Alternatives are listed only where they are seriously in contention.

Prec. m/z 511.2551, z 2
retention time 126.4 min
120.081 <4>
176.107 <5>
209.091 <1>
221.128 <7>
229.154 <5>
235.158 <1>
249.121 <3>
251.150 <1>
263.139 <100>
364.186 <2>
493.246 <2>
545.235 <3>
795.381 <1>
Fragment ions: 263.139 b2; 545.235 b5-NH3
Match: VYGQNVDAR
ID confidence: tentative, 60%
Measured neutral mass: 1020.496 Da

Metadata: Source species: Physcomitrium patens. The protein sample was treated with trypsin for digestion. Instrument and fragmentation method: Q Exactive, HCD.